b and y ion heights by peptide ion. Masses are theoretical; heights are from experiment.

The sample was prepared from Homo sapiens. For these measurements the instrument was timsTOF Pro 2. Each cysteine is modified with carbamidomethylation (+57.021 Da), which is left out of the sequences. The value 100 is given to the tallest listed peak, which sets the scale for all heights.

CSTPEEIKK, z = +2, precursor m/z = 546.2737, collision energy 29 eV
<pre>
	mz 275.208 intens 82 [y2]
	mz 349.118 intens 100 [b3]
	mz 388.292 intens 50 [y3]
	mz 517.334 intens 75 [y4]
	mz 646.377 intens 51 [y5]
	mz 704.256 intens 70 [b6]
	mz 743.430 intens 85 [y6]
	mz 844.477 intens 35 [y7]
	mz 931.509 intens 30 [y8]
</pre>

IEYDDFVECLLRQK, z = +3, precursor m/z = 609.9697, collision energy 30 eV
<pre>
	mz 243.134 intens 75 [b2]
	mz 406.197 intens 44 [b3]
	mz 431.272 intens 42 [y3]
	mz 473.761 intens 73 [y7++]
	mz 523.295 intens 66 [y8++]
	mz 544.357 intens 46 [y4]
	mz 596.829 intens 37 [y9++]
	mz 654.342 intens 55 [y10++]
	mz 657.441 intens 42 [y5]
	mz 711.856 intens 59 [y11++]
	mz 793.388 intens 98 [y12++]
	mz 817.471 intens 17 [y6]
	mz 857.909 intens 100 [y13++]
	mz 946.514 intens 36 [y7]
	mz 1045.582 intens 12 [y8]
	mz 1422.705 intens 34 [y11]
</pre>

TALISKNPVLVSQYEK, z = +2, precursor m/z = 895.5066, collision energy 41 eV
<pre>
	mz 614.387 intens 51 [b6]
	mz 654.309 intens 100 [y5]
	mz 728.430 intens 69 [b7]
	mz 1062.583 intens 79 [y9]
	mz 1136.704 intens 94 [b11]
	mz 1223.736 intens 10 [b12]
</pre>